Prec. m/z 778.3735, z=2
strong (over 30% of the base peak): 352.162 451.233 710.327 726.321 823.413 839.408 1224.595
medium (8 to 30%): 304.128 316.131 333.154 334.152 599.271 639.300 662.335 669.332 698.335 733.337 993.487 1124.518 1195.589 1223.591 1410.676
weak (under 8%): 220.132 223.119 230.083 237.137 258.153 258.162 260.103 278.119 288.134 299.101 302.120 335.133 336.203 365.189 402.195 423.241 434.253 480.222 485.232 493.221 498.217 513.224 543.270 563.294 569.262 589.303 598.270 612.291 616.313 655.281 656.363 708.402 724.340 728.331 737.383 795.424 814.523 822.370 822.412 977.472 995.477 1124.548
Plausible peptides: {"DVHVMGALPGM(ox)VWQ": "65%", "DVHVM(ox)GALPGMVWQ": "20%", "DVHVMGALP(ox)GMVWQ": "15%"}
Positional isomers that this scan does not fully resolve.
Measured neutral mass: 1554.732 Da
What each peak is under the best match: 333.154 -> y2, 733.337 -> y6, 352.162 -> b3, 451.233 -> b4, 639.300 -> b6, 710.327 -> b7, 823.413 -> b8, 977.472 -> b10, 1124.518 -> b11, 1223.591 -> b12, 612.291 -> b12 2+, 316.131 -> y2-NH3, 669.332 -> y6-CH4SO, 334.152 -> b3-H2O, 1195.589 -> a12, 302.120 -> int PGM(ox), 336.203 -> int VHV

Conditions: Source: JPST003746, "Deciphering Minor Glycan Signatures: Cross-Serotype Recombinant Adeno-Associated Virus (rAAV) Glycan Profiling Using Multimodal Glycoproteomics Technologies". Experimental condition: organism: adeno-associated virus (recombinant vector); material: purified recombinant AAV vector preparation. Protein digestion was performed with Asp-N. The instrument was timsTOF fleX MALDI-2.